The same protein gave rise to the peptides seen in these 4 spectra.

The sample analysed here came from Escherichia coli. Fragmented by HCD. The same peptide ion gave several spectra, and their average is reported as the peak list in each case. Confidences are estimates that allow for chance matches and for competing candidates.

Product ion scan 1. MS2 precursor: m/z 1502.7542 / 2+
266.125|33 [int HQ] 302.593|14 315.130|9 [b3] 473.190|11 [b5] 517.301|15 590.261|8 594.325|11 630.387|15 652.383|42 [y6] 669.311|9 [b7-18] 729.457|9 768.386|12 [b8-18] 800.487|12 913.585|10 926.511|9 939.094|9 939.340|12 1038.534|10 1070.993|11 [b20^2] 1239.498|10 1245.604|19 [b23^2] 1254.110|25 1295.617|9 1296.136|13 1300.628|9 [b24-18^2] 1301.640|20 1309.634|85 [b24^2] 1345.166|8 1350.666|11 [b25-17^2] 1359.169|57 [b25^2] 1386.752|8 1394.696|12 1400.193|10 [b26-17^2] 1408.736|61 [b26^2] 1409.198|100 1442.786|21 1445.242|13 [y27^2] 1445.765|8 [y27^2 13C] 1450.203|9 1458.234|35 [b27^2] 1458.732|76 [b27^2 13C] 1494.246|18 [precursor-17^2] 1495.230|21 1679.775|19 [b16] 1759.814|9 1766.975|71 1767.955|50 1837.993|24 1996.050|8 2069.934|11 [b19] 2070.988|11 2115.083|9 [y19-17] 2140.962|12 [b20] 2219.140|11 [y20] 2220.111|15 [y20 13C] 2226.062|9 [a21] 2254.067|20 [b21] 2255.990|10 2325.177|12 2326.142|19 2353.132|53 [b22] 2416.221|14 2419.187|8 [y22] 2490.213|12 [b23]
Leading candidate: DAQSALTVSETTFGRDFNEALVHQVVVA (confident, 99%)

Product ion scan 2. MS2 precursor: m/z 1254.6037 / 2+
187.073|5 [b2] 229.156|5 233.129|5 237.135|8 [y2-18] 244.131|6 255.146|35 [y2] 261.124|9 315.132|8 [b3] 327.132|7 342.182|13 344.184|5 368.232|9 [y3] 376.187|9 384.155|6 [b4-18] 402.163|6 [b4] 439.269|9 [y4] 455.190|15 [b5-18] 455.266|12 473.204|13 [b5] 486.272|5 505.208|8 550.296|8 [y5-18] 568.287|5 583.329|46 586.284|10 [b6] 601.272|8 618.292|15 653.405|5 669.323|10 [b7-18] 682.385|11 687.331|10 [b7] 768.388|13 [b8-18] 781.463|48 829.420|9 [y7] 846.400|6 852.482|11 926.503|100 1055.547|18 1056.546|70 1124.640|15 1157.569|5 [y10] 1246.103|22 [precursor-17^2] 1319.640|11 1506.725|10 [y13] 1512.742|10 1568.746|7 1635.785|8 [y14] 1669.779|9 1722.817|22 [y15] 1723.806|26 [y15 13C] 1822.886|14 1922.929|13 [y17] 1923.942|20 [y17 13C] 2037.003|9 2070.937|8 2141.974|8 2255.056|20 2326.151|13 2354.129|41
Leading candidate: DAQSALTVSETTFGRDFNEALVH (confident, 99%)

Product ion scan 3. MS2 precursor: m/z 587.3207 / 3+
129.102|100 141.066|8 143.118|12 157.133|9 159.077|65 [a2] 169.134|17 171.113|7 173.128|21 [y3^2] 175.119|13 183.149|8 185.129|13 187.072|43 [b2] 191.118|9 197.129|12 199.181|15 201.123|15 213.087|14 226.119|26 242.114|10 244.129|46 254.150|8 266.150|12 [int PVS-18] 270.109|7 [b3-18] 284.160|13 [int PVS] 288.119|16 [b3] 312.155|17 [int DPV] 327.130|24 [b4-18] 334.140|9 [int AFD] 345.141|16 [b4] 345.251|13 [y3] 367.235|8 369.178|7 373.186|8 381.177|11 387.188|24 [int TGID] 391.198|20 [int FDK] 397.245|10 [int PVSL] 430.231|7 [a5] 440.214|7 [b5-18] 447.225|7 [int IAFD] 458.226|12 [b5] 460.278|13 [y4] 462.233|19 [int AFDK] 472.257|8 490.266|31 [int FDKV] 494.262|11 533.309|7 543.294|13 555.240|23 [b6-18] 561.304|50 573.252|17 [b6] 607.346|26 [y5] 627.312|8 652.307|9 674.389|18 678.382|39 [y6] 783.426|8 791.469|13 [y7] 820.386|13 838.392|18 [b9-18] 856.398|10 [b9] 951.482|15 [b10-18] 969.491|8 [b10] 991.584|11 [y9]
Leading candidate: DATGIDPVSLIAFDKVV (confident, 99%)

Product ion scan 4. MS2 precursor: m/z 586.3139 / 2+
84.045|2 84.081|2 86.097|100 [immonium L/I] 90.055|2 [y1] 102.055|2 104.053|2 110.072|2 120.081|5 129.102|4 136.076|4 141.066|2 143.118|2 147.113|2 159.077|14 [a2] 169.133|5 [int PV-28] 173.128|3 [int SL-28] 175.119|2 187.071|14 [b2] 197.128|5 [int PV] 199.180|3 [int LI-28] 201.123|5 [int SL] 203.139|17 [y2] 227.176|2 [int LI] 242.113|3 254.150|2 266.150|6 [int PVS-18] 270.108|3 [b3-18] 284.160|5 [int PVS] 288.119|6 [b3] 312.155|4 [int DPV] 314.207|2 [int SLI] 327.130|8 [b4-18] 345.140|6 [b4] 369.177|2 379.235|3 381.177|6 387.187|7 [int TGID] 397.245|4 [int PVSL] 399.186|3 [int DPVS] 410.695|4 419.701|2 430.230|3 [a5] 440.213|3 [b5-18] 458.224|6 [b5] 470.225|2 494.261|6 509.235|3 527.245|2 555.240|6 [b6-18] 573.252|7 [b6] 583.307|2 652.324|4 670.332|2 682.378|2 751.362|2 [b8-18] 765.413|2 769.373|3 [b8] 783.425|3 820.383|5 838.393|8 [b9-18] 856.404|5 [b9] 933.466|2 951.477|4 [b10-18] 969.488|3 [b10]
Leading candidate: DATGIDPVSLIA (confident, 99%)

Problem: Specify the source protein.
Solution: Large ribosomal subunit protein uL4 (rplD, P60723).

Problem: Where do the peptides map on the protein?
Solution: DAQSALTVSETTFGRDFNEALVH (7-29), DAQSALTVSETTFGRDFNEALVHQVVVA (7-34), DATGIDPVSLIA (171-182), DATGIDPVSLIAFDKVV (171-187).

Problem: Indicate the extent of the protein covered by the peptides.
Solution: Coverage: 45 of 201 residues, 22%.